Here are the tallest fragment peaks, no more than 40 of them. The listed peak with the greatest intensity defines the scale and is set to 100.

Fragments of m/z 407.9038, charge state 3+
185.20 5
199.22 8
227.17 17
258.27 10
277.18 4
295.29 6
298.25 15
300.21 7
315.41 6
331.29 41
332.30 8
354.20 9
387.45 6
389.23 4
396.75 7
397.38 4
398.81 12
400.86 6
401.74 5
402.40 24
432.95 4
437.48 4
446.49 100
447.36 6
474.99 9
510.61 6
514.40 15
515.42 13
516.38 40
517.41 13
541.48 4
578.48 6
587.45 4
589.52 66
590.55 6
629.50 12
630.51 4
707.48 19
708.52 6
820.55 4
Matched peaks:
| m/z | ion |
|---|---|
| 258.27 | y5 2+ |
| 331.29 | y3 |
| 354.20 | b6 2+ |
| 402.40 | y4 |
| 446.49 | b8 2+ |
| 474.99 | b9 2+ |
| 578.48 | b5 |
| 707.48 | b6 |
| 708.52 | b6 M+1 |
| 820.55 | b7 |
Candidates: {"LHDVLELAGVR": "99%"}
Mods: none
Precursor error: +1.5 ppm
Share of listed intensity explained: 42%
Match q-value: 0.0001
Precursor neutral mass: 1220.690 Da
Stretches of unproven order: L1-L5, V10-R11

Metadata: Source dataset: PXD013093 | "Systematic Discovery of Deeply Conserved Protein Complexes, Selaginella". Sample from Selaginella moellendorffii. Recorded for this sample: run type: fraction series; material: green tissue; extract: native protein extract, size exclusion chromatography; fraction: SEC fraction 26. Digestion protease: trypsin. Acquisition was done on Orbitrap Fusion Lumos. Fragments were measured at unit resolution, so match them within 0.5 m/z.